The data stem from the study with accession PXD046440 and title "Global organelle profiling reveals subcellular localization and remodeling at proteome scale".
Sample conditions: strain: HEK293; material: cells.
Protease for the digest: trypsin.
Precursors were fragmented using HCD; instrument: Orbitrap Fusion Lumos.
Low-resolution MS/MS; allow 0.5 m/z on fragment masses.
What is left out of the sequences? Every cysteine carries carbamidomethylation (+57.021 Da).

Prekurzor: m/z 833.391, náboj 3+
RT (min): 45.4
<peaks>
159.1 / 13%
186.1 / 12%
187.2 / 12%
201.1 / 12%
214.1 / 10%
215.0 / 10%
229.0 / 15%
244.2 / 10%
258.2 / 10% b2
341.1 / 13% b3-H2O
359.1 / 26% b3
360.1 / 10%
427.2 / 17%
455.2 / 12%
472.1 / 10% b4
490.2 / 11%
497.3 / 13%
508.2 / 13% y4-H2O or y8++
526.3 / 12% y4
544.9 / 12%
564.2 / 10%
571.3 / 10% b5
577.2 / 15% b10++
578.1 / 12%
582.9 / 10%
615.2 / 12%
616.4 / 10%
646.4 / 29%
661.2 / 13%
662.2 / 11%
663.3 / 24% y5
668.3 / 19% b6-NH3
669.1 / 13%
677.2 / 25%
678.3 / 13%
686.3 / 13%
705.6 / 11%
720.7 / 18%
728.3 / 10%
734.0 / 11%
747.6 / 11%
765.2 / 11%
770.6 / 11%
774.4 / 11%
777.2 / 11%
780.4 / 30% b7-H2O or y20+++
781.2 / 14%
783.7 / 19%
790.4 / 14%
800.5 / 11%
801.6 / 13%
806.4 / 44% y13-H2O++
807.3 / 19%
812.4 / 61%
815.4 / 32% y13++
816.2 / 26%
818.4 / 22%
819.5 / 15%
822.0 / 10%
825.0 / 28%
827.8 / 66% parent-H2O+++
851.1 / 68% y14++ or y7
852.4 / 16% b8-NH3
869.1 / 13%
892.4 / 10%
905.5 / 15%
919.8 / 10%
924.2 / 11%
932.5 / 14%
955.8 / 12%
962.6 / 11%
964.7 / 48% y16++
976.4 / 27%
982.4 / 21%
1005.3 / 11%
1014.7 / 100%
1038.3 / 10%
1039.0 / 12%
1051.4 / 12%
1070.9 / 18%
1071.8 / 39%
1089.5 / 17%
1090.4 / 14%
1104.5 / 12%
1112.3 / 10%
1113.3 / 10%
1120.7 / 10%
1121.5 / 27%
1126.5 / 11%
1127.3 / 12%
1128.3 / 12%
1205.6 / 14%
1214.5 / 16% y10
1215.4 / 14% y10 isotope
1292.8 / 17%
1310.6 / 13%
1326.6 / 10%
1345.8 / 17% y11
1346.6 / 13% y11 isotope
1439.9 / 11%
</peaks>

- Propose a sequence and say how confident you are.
  CPTLVNLAHM[Oxidation]MSLYSTHTYSR 0.95

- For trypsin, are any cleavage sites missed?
  Zero.

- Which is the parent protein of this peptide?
  Protein furry homolog-like (FRYL, O94915, Homo sapiens), residues 2138 to 2158.

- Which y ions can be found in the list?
  y4, y5, y10, y11, y13 and y16.